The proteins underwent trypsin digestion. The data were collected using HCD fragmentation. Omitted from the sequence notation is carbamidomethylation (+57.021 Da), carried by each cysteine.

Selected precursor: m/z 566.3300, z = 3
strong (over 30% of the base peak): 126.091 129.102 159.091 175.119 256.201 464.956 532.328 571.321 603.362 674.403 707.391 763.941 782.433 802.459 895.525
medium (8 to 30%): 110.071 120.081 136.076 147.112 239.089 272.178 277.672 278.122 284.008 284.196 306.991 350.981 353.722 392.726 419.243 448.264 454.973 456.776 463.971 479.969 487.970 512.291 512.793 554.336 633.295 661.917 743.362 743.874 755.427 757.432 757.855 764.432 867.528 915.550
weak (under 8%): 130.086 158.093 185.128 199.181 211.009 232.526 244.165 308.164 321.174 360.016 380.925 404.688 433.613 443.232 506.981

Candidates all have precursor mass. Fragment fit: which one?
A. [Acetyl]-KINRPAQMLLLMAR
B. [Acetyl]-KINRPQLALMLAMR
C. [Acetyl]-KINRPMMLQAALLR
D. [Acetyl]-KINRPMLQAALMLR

Option D.

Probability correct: 99%
Fragment ions:
158.09: y(1)-NH3
175.12: y(1)
185.13: int AL
256.20: a(2)
277.67: b(4)++
284.20: b(2)
419.24: y(3)
448.26: b(7)++
512.29: b(8)++
512.79: b(8)++ isotope
532.33: y(4)
554.34: b(4)
603.36: y(5)
674.40: y(6)
707.39: y(12)++
755.43: y(13)-NH3++
763.94: y(13)++
764.43: b(6)-H2O
782.43: b(6)
802.46: y(7)
867.53: a(7)
895.53: b(7)
915.55: y(8)